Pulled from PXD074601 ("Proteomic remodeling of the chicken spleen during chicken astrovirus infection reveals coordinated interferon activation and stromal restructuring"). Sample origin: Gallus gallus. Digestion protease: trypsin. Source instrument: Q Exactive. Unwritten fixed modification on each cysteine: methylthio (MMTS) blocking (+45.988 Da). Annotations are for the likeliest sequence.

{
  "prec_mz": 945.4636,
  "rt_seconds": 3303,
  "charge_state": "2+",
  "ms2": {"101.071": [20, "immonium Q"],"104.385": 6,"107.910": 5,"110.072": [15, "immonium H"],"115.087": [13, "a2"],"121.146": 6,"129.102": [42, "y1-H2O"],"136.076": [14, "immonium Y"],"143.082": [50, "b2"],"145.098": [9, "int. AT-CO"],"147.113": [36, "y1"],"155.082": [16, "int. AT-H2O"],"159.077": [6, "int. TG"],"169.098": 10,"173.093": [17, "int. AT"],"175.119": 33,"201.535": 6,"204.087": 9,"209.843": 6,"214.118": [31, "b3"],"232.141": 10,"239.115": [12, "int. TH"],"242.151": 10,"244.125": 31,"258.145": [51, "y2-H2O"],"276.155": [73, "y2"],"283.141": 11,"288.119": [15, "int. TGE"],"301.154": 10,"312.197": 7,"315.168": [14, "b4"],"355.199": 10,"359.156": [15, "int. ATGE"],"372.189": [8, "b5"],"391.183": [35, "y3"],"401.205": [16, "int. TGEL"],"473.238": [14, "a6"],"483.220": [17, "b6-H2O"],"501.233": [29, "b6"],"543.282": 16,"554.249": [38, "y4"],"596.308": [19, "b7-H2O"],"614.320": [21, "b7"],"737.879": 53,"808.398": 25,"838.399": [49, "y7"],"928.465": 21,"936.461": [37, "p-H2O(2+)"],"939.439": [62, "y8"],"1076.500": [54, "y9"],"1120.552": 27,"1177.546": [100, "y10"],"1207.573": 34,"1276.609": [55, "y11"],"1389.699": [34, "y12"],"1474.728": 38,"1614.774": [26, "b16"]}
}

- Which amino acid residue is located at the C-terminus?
  The residue is lysine (K).

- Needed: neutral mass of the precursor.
  1888.913 Da = 2 × (m/z − 1.00728).

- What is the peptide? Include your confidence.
  #1 AAATGELVTHTGQVYDEK 0.99

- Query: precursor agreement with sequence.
  Calculated m/z: 945.4656; error: -2.1 ppm.

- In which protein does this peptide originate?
  NADH:ubiquinone oxidoreductase subunit S6 (NDUFS6, E1BQN0), residues 36 to 53.